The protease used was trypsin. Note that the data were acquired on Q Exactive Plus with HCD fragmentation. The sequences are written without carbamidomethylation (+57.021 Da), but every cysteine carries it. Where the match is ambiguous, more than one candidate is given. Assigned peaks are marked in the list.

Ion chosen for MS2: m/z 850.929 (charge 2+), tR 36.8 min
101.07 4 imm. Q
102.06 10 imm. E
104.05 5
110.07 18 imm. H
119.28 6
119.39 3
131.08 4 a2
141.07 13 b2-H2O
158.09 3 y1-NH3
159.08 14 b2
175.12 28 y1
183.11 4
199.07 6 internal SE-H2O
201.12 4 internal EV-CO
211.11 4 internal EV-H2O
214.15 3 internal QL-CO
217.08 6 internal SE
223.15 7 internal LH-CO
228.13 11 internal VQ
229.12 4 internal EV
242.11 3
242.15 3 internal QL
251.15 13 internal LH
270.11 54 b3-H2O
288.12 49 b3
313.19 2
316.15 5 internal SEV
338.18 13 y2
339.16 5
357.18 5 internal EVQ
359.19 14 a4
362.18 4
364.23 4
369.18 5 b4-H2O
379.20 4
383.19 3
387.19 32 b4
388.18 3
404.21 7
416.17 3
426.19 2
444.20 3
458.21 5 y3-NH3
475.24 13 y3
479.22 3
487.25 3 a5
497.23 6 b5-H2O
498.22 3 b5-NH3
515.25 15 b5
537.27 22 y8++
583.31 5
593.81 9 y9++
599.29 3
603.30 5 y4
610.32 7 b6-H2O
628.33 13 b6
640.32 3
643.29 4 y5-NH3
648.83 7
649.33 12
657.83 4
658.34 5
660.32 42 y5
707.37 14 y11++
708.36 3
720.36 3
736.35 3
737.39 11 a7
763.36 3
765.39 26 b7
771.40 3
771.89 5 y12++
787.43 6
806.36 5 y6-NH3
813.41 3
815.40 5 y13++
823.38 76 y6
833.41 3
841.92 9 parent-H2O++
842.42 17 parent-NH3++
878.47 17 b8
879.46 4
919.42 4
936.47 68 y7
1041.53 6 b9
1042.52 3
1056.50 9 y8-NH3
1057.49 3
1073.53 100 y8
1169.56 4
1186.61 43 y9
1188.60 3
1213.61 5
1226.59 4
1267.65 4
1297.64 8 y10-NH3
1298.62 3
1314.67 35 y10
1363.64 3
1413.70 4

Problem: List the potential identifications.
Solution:
- ASEVQLHLYGQHYR - 99%

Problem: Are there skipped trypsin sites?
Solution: None present.